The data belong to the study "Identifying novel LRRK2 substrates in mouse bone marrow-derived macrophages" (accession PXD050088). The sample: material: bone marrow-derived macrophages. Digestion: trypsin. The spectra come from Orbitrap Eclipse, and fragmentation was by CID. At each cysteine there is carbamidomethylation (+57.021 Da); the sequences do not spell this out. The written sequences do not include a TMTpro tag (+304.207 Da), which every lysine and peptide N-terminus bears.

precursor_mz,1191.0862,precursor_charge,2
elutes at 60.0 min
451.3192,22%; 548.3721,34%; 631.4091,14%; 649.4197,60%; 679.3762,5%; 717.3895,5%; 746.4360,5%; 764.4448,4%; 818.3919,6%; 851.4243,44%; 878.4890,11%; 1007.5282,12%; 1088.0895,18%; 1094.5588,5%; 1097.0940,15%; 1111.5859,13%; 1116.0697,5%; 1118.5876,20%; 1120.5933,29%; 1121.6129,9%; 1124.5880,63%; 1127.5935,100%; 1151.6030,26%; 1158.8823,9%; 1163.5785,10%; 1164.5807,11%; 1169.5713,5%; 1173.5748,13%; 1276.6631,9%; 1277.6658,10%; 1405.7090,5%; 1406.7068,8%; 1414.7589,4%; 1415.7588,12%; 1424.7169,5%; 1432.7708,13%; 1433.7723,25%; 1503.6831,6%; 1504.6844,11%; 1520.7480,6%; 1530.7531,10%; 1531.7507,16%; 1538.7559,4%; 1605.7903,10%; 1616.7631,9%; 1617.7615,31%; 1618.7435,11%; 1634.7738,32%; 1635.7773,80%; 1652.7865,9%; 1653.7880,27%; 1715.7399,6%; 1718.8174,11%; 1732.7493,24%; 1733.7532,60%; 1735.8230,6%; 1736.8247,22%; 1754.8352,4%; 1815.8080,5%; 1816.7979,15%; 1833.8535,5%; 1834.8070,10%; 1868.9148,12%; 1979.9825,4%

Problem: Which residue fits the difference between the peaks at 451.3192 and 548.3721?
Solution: Between the peaks lies a gap of 97.0529, matching proline (P), for which the residue mass is 97.0528.

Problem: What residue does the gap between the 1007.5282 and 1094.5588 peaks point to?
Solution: The match is serine (S): gap 87.0306, residue mass 87.0320.

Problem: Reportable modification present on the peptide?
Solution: Yes, it carries phosphorylation on S8.

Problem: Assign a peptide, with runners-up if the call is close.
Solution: CTLGDRSS[+79.9663]LENDTPK 0.85; or CTLGDRS[+79.9663]SLENDTPK 0.10

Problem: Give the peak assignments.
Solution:
- 451.3192: y1 +K
- 548.3721: y2 +P
- 649.4197: y3 +T
- 764.4448: y4 +D
- 878.4890: y5 +N
- 1530.7531: y10
- 679.3762: b3 +CTL
- 851.4243: b5 +GD
- 1007.5282: b6 +R
- 1094.5588: b7 +S
- 1503.6831: b10 +S[+79.9663]LE
- 1732.7493: b12 +ND
- 631.4091: y3-H2O
- 746.4360: y4-H2O
- 1432.7708: y10-H3PO4
- 1163.5785: b8-H3PO4
- 1276.6631: b9-H3PO4
- 1405.7090: b10-H3PO4
- 1634.7738: b12-H3PO4
- 1715.7399: b12-NH3
- 1735.8230: b13-H3PO4
- 1164.5807: b8-H3PO4 iso1
- 1277.6658: b9-H3PO4 iso1
- 1406.7068: b10-H3PO4 iso1
- 1531.7507: y10 iso1

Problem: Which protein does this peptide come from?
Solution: Raftlin (Rftn1, Q6A0D4), residues 192 to 206.

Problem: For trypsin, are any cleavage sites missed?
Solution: 1 altogether: after R6.

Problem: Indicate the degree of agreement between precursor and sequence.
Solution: Calculation gives m/z 1191.0868, hence an error of -0.5 ppm.